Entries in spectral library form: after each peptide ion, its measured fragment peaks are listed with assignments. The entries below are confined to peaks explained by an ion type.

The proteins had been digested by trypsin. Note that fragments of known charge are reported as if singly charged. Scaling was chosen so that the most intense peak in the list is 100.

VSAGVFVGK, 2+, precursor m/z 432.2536
    mz 120.081 abund 40 "imm(F)"
    mz 129.102 abund 100 "y(1)-H2O"
    mz 130.087 abund 27 "y(1)-NH3"
    mz 147.113 abund 49 "y(1)"
    mz 159.113 abund 26 "a(2)"
    mz 169.097 abund 14 "b(2)-H2O"
    mz 186.123 abund 8 "y(2)-H2O"
    mz 187.108 abund 15 "b(2)"
    mz 204.134 abund 43 "y(2)"
    mz 230.150 abund 8 "a(3)"
    mz 240.134 abund 9 "b(3)-H2O"
    mz 414.238 abund 20 "b(5)"
    mz 450.271 abund 13 "y(4)"
    mz 606.360 abund 18 "y(6)"
    mz 677.398 abund 23 "y(7)"
    mz 764.431 abund 35 "y(8)"
Chance of being right: 99%